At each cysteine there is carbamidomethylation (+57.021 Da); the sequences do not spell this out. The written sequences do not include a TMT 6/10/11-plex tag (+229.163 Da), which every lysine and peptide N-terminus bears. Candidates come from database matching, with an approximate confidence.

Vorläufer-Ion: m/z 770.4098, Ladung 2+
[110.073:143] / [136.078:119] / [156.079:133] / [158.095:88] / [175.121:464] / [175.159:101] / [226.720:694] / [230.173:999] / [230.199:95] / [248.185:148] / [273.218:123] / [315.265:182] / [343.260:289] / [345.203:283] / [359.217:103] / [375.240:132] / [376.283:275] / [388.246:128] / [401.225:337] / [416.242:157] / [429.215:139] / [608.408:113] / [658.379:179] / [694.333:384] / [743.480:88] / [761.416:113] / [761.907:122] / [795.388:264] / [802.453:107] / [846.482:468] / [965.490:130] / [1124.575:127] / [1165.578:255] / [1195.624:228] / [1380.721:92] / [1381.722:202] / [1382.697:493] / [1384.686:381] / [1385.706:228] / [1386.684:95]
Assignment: DAYDTLGAEVTR
Confidence: confident
Could also be: -
Elemental formula: C63[13C]4H107N16[15N]O24
Backbone bonds with an ion: 7 of 11
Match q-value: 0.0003
Residues whose order the peaks leave open: Y3-D4, L6-G7, A8-E9, V10-T11
Fragment matches: 136.078 -> immonium Y; 158.095 -> y(1)-NH3; 175.121 -> y(1); 230.173 -> tag ion; 345.203 -> b(1); 375.240 -> y(3); 388.246 -> a(2); 416.242 -> b(2); 694.333 -> b(4); 795.388 -> b(5); 846.482 -> y(8); 965.490 -> b(7); 1124.575 -> y(10); 1165.578 -> b(9); 1195.624 -> y(11)

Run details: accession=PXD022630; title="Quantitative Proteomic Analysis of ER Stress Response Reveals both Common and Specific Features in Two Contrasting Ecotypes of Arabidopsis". This one is from Arabidopsis thaliana. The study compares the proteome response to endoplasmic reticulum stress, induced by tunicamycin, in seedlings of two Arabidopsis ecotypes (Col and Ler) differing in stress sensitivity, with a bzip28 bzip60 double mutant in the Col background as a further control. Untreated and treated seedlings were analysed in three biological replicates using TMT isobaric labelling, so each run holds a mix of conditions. The digestion used trypsin. How were the spectra acquired? On Q Exactive, using HCD.